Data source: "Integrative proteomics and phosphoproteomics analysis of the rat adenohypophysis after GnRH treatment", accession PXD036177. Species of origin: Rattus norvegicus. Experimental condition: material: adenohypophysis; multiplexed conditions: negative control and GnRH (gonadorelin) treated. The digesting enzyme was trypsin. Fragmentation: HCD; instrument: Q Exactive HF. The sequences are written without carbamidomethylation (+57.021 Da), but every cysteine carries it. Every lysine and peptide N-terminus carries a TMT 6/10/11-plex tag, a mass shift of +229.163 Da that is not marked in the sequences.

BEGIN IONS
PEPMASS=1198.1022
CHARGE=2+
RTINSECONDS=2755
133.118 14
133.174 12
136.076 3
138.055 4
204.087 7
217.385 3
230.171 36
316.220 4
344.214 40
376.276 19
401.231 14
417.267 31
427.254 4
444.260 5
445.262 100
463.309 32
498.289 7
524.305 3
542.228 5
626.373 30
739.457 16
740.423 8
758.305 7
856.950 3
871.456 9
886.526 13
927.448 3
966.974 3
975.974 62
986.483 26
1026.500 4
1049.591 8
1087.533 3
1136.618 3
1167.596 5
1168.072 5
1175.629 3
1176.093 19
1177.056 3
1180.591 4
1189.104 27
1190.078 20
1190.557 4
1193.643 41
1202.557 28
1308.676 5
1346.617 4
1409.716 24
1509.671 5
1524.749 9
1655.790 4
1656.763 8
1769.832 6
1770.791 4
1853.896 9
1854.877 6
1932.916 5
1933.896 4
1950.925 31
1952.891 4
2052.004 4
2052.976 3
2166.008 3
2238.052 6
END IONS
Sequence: NTPPTMDTDGSYFLYSK
Probability: 99%
Molecular formula: C102[13C]8H165N21[15N]2O34S; Cleavages seen: 15 of 16; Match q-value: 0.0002; Order not shown by the fragments: P4-T5
Marked peaks: y1 at 376.276, y2 at 463.309, y3 at 626.373, y4 at 739.457, y5 at 886.526, y6 at 1049.591, y7 at 1136.618, y8 at 1193.643, y9 at 1308.676, y10 at 1409.716, y11 at 1524.749, y12 at 1655.790, y14 at 1853.896, y14 2+ at 927.448, y15 at 1950.925, y15 2+ at 975.974, y16 at 2052.004, y16 2+ at 1026.500, b1 at 344.214, b2 at 445.262, b5 at 740.423, b6 at 871.456, b7 at 986.483, b8 at 1087.533, b9 at 1202.557, b11 at 1346.617, b12 at 1509.671, b13 at 1656.763, b14 at 1769.832, y8-H2O at 1175.629, y15-NH3 at 1933.896, y15-H2O 2+ at 966.974, b2-H2O at 427.254, b3-H2O at 524.305, a1 at 316.220, a2 at 417.267, precursor-H2O 2+ at 1189.104, internal PPTMD at 542.228, Imm-Y at 136.076, intact tag at 230.171